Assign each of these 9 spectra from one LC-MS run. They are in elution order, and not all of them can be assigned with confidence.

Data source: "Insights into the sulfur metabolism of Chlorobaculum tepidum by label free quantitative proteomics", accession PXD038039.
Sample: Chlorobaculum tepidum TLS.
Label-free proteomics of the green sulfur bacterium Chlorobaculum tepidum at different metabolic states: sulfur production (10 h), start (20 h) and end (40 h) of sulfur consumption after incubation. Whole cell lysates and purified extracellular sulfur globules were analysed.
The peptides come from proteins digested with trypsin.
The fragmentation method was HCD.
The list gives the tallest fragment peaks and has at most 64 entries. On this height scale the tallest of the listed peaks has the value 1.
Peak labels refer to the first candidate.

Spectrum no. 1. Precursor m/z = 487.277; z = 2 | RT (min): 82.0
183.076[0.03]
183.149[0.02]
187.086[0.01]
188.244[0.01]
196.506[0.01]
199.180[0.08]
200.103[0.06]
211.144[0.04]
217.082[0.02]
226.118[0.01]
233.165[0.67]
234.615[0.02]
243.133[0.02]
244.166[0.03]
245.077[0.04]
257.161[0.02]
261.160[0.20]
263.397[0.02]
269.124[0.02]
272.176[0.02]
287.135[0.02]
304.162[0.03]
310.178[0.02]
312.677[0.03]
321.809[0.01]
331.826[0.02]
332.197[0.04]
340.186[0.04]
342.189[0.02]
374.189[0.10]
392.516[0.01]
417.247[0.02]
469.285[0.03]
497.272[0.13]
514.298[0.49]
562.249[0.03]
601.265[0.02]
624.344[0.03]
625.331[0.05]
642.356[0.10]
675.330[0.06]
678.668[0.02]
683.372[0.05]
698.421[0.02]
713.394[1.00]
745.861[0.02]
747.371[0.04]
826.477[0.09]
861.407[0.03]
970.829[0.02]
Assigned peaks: 304.162 -> y2; 417.247 -> y3; 514.298 -> y4; 642.356 -> y5; 713.394 -> y6; 826.477 -> y7; 261.160 -> b2; 332.197 -> b3; 287.135 -> y2-17; 497.272 -> y4-17; 624.344 -> y5-18; 625.331 -> y5-17; 312.677 -> y5-18^2; 233.165 -> a2; 183.149 -> int PL-28; 200.103 -> int AQ; 211.144 -> int PL; 226.118 -> int QP; 243.133 -> int LE; 340.186 -> int PLE
Possible sequences:
* FIAQPLER [0.99]
Backbone bonds with an ion: 6 of 7
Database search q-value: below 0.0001

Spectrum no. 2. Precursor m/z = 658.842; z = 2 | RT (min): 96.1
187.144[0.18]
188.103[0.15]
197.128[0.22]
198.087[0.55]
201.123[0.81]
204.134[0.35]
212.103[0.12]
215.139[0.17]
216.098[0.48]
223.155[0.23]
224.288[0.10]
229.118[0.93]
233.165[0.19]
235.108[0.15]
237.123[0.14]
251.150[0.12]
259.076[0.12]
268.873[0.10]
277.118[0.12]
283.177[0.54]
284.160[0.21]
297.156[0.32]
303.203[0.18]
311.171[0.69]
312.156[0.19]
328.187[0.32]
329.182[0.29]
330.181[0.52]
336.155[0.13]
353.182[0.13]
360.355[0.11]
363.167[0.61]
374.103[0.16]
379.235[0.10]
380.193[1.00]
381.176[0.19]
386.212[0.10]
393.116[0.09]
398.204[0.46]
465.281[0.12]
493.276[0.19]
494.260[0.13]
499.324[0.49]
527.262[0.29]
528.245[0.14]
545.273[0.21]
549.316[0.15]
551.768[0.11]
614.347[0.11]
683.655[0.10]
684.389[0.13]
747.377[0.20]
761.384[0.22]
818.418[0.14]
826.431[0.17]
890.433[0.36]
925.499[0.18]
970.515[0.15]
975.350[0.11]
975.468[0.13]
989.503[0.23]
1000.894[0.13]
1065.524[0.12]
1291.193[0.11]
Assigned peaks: 204.134 -> y2; 303.203 -> y3; 499.324 -> y5; 614.347 -> y6; 761.384 -> y7; 890.433 -> y8; 989.503 -> y9; 229.118 -> b2; 328.187 -> b3; 826.431 -> y8-64; 925.499 -> y9-64; 201.123 -> a2; 312.156 -> int DPV
Possible sequences:
* DLVVEM[Oxidation]DPVVGK [0.99]
Backbone bonds with an ion: 8 of 11
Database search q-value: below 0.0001

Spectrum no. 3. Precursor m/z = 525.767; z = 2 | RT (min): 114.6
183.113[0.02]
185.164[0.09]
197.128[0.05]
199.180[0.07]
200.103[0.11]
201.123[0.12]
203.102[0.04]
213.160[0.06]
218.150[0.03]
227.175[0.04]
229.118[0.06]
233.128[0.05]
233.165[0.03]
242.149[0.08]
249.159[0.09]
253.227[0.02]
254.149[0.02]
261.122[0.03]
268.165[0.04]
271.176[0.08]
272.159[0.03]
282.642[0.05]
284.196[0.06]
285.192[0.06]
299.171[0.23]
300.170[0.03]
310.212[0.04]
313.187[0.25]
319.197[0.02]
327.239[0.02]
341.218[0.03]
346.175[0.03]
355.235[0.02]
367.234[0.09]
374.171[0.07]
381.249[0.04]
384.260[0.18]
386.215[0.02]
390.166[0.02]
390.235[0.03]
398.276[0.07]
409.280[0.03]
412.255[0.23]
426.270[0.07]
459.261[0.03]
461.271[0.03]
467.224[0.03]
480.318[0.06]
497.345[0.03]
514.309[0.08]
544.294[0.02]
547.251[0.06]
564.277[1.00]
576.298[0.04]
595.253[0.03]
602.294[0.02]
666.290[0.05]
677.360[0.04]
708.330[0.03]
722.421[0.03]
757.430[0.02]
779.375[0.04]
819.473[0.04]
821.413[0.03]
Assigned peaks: 467.224 -> y3; 564.277 -> y4; 282.642 -> y4^2; 677.360 -> y5; 374.171 -> b3; 547.251 -> y4-17; 183.113 -> a2; 346.175 -> a3; 390.166 -> int PYE
Possible sequences:
* [Gln->pyro-Glu]-QVYIPYER [0.90]
Backbone bonds with an ion: 3 of 7
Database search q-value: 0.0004
Looks chimeric with: TGLLAWM[Oxidation]DK [z=2] - 272.159 -> b3; 595.253 -> y4; 666.290 -> y5; 779.375 -> y6

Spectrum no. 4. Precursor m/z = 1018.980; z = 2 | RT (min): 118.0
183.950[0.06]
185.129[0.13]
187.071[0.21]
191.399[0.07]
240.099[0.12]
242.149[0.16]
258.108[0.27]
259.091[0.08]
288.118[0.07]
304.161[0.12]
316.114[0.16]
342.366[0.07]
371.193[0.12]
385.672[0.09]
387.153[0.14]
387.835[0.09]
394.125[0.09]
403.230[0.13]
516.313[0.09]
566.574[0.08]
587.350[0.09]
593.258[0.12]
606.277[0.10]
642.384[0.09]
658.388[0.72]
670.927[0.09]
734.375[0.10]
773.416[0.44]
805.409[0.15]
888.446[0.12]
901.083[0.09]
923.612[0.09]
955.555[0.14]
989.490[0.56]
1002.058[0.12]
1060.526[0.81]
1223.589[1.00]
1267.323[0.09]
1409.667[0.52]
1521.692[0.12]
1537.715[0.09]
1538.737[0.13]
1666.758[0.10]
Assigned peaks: 304.161 -> y2; 403.230 -> y3; 516.313 -> y4; 587.350 -> y5; 658.388 -> y6; 773.416 -> y7; 888.446 -> y8; 989.490 -> y9; 1060.526 -> y10; 1223.589 -> y11; 1409.667 -> y12; 1537.715 -> y13; 1666.758 -> y14; 185.129 -> b2; 242.149 -> b3; 371.193 -> b4; 187.071 -> int GE; 240.099 -> int EQ-18; 258.108 -> int EQ; 259.091 -> int EE; 288.118 -> int ATD; 316.114 -> int GEE; 387.153 -> int EEQ
Possible sequences:
* LAGEEQWYATDDAALVER [0.99]
Backbone bonds with an ion: 15 of 17
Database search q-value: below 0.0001

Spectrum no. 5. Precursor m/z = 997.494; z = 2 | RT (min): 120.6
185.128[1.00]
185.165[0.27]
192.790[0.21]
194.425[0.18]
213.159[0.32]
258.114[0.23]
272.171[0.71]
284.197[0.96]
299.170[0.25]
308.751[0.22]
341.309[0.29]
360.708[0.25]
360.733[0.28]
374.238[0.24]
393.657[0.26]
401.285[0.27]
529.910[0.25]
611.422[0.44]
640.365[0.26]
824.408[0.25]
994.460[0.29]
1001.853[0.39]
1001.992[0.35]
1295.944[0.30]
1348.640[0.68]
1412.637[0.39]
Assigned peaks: 374.238 -> y4; 1412.637 -> y14; 185.128 -> b2; 284.197 -> b3; 1348.640 -> y14-64; 299.170 -> int LAN
Possible sequences:
* ALVLANPSGLYGDSM[Oxidation]DGVAK [0.60]
* other [0.40]

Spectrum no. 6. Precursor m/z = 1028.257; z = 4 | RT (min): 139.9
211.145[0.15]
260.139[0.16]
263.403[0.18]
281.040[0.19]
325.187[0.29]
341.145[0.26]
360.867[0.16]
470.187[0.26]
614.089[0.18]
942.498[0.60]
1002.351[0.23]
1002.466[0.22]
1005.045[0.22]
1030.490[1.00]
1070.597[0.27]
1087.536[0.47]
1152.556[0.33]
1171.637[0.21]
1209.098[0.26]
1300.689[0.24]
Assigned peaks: 942.498 -> y8; 1070.597 -> y9; 1171.637 -> y10; 1300.689 -> y11; 1030.490 -> y18^2; 1152.556 -> y20^2; 1209.098 -> y21^2; 211.145 -> int PL; 325.187 -> int PLN; 341.145 -> int PQD; 470.187 -> int PQDE
Possible sequences:
* LSQPLNISNASPQDEVIMLGTEEDLDETKGPKEVQER [0.60]
* other [0.40]

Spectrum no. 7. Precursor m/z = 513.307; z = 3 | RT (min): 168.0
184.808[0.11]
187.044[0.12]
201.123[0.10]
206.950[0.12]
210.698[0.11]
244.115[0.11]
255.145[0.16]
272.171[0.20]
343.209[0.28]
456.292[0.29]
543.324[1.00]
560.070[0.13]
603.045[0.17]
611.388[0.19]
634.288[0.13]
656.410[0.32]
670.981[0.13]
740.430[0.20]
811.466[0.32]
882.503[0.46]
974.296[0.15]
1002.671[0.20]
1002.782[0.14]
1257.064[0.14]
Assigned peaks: 272.171 -> y2; 343.209 -> y3; 456.292 -> y4; 543.324 -> y5; 656.410 -> y6; 611.388 -> b6; 740.430 -> b7; 811.466 -> b8; 882.503 -> b9; 255.145 -> y2-17; 201.123 -> int LS
Possible sequences:
* KALNALEAALSLAPR [0.99]
Backbone bonds with an ion: 8 of 14
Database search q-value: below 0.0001

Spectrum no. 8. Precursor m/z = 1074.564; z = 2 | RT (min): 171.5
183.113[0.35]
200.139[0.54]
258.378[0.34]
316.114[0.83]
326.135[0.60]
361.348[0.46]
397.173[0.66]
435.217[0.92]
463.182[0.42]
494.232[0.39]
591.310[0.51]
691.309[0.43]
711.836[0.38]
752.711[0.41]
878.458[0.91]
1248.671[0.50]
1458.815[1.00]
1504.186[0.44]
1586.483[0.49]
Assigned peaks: 435.217 -> y5; 591.310 -> y7; 878.458 -> y10; 1248.671 -> y14; 1458.815 -> y16; 326.135 -> b3-17; 397.173 -> b4-17; 200.139 -> a2; 316.114 -> int DAE; 463.182 -> int DAEF
Possible sequences:
* QVDAEFPLGSLISVTGVSGSGK [0.60]
* other [0.40]

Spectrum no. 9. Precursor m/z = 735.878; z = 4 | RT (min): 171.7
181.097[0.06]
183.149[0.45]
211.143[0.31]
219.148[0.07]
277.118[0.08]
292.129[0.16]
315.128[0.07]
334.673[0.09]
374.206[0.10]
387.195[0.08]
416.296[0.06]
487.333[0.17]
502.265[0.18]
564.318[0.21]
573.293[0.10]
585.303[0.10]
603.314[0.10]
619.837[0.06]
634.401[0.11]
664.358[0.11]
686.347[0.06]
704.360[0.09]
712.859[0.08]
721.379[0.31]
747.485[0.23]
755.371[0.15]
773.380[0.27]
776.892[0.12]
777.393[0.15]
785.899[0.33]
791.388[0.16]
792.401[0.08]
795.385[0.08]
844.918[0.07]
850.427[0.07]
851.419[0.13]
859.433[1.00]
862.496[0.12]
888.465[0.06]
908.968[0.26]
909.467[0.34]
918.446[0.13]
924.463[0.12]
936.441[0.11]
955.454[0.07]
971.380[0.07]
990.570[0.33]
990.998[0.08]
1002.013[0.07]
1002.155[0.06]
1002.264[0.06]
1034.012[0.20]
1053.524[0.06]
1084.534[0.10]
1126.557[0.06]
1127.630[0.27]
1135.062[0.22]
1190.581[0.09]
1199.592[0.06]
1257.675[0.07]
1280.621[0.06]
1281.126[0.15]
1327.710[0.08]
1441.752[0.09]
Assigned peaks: 416.296 -> y3; 487.333 -> y4; 634.401 -> y5; 747.485 -> y6; 990.570 -> y9; 1127.630 -> y10; 564.318 -> y10^2; 1327.710 -> y12; 664.358 -> y12^2; 1441.752 -> y13; 721.379 -> y13^2; 785.899 -> y14^2; 859.433 -> y15^2; 573.293 -> y15^3; 908.968 -> y16^2; 1034.012 -> y18^2; 1084.534 -> y19^2; 1135.062 -> y20^2; 1280.621 -> y22^2; 619.837 -> y11-18^2; 712.859 -> y13-17^2; 776.892 -> y14-18^2; 777.393 -> y14-17^2; 850.427 -> y15-18^2; 1126.557 -> y20-17^2; 1190.581 -> y21-17^2; 183.149 -> int PI-28; 211.143 -> int PI; 277.118 -> int FE; 292.129 -> int YQ; 315.128 -> int ENA; 374.206 -> int PIY; 502.265 -> int PIYQ; 603.314 -> int PIYQT; 704.360 -> int PIYQTT; 909.467 -> y16^2+i; 1281.126 -> y22^2+i
Possible sequences:
* AVPIYQTTSYVFENAEHGADLFALRK [0.99]
Backbone bonds with an ion: 15 of 25
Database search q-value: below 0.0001